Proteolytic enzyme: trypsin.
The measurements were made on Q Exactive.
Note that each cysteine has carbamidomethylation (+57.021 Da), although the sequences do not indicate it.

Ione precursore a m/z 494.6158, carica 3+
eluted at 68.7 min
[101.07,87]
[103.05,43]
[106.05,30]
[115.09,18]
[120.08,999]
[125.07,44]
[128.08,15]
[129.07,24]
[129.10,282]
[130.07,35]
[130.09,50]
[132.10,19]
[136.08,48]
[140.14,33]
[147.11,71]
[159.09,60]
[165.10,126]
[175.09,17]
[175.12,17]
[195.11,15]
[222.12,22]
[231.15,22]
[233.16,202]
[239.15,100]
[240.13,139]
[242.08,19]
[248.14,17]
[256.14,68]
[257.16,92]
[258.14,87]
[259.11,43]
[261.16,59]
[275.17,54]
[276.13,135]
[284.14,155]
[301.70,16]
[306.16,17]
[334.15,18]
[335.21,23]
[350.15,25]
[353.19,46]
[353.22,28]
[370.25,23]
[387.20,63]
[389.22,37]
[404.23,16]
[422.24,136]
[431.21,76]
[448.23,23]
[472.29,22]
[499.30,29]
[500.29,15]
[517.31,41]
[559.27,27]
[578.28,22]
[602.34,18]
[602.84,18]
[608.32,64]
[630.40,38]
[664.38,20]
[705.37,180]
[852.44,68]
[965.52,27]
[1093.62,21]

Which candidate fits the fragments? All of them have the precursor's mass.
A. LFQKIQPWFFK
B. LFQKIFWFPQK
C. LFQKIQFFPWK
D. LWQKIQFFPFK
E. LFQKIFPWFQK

E, which is LFQKIFPWFQK. Matching the b and y ions to the spectrum gives 8 for A, 11 for B, 8 for C, 2 for D and 13 for E.

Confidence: very high
Interpreted peaks: 101.07 immonium Q, 120.08 immonium F, 129.10 y1-H2O+, 130.09 y1-NH3+, 147.11 y1+, 159.09 immonium W, 233.16 a2+, 248.14 int. FQ-CO, 256.14 int. PW-CO, 257.16 y2-H2O+, 258.14 y2-NH3+, 261.16 b2+, 275.17 y2+, 276.13 int. FQ, 284.14 int. PW, 306.16 int. WF-CO, 334.15 int. WF, 353.19 y5++, 370.25 int. QKI, 389.22 b3+, 404.23 y3-H2O+, 422.24 y3+, 431.21 int. FPW, 499.30 b4-H2O+, 500.29 b4-NH3+, 517.31 b4+, 559.27 int. PWFQ, 578.28 int. FPWF, 608.32 y4+, 630.40 b5+, 705.37 y5+, 852.44 y6+, 965.52 y7+, 1093.62 y8+